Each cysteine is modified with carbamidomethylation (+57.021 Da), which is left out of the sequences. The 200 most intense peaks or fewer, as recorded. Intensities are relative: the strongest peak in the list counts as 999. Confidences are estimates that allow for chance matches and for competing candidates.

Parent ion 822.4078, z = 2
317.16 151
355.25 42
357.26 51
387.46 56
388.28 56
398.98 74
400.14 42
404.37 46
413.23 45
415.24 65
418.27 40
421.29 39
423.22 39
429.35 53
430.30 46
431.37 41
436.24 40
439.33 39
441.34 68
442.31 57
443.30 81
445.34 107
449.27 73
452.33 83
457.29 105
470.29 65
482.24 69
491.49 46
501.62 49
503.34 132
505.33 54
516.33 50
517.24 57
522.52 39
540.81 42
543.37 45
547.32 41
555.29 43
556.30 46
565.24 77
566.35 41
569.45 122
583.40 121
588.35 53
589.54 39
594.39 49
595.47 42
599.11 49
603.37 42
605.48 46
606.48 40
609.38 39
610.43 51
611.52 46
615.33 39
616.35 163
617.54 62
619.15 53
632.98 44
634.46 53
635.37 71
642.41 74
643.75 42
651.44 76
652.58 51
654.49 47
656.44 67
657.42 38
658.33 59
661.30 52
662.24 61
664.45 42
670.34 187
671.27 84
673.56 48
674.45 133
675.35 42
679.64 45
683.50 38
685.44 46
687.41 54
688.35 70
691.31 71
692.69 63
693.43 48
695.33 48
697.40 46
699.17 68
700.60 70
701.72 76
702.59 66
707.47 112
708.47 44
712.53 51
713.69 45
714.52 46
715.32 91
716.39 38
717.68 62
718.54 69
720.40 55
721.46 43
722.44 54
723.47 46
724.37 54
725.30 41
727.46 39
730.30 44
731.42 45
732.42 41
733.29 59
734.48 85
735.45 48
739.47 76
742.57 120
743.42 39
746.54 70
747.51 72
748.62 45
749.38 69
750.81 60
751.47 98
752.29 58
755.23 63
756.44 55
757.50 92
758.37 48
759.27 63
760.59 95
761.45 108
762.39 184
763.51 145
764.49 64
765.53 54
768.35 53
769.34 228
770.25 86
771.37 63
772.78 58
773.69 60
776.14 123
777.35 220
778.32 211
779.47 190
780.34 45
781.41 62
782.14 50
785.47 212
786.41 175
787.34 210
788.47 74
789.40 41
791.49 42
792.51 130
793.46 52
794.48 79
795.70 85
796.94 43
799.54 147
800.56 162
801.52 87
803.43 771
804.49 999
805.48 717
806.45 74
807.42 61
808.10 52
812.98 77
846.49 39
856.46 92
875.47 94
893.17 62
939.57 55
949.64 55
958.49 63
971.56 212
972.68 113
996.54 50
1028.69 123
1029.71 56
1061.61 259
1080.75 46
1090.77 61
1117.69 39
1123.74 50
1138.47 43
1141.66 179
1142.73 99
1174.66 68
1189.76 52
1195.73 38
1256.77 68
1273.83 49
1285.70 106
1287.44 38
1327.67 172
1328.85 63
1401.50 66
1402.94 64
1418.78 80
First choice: SSPVVIDASTAIDAPSN [very strong]
Mods: none
Explained intensity: 17%
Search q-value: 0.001
Source protein: Fibronectin (FN1, P02751)
Protein positions: 1983-1999
Organism: Homo sapiens
Cleavage: one end was not made by the enzyme
Explained peaks: 1061.61: y11 | 769.34: b8 | 670.34: a7 or y7-NH3 | 1141.66: b12 | 1327.67: b14 | 616.35: y6 | 317.16: y3 | 503.34: y5 | 1028.69: b11 | 583.40: b6 | 1142.73: b12 isotope | 751.47: b8-H2O | 875.47: y9 | 856.46: b9 | 770.25: b8 isotope | 452.33: b5-H2O | 1174.66: y12 | 470.29: b5 | 1328.85: b14 isotope | 617.54: y6 isotope | 752.29: b8-H2O isotope | 388.28: y4 | 1029.71: b11 isotope | 939.57: b10-H2O | 687.41: y7

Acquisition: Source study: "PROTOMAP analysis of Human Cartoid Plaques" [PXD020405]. Sampled organism(s): Homo sapiens. 100 µg protein extract separated on 10% SDS-PAGE; each lane cut into 22 bands, in-gel trypsin digestion; label-free LC-MS/MS on LTQ or LTQ Orbitrap Velos. Experimental condition: material: carotid atherosclerotic plaque tissue; clinical group: carotid atherosclerosis; method: SDS-PAGE in-gel tryptic digest, label-free LC-MS/MS; fraction: gel band 19. Proteins were proteolysed with trypsin. Fragmentation method: CID. Low-resolution MS/MS; allow 0.5 m/z on fragment masses.